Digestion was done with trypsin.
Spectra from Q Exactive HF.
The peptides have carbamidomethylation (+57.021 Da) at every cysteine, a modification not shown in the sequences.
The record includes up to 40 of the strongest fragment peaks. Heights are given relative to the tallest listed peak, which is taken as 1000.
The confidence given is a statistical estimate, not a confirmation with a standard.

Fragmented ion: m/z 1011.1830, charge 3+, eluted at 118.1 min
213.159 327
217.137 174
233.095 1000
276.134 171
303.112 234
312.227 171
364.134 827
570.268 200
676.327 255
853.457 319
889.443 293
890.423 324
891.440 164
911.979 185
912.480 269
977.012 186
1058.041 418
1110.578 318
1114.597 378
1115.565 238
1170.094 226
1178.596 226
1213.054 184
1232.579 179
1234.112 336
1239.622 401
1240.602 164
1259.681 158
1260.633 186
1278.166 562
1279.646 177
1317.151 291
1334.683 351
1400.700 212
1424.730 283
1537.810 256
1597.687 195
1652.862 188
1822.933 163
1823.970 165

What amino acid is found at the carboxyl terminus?
The residue is arginine (R).

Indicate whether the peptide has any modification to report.
No modifications to list.

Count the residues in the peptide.
Length: 27 residues.

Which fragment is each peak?
* 570.268 = y4
* 853.457 = y7
* 1110.578 = y10
* 1239.622 = y11
* 1424.730 = y13
* 1537.810 = y14
* 1652.862 = y15
* 911.979 = y17^2+
* 1058.041 = y19^2+
* 1114.597 = y20^2+
* 1178.596 = y21^2+
* 1278.166 = y23^2+
* 1334.683 = y24^2+
* 233.095 = b2
* 364.134 = b3
* 676.327 = b6
* 1170.094 = y21-NH3^2+
* 1234.112 = y22-NH3^2+
* 912.480 = y17^2+ isotope

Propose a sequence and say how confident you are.
TMMIAQQLYEGIDLGKEGTVGLITYMR, very high, 99%

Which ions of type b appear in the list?
b2, b3 and b6.

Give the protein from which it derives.
DNA topoisomerase 1 (topA, A0ABM5LW71), residues 274 to 300.

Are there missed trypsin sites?
1, located after K16.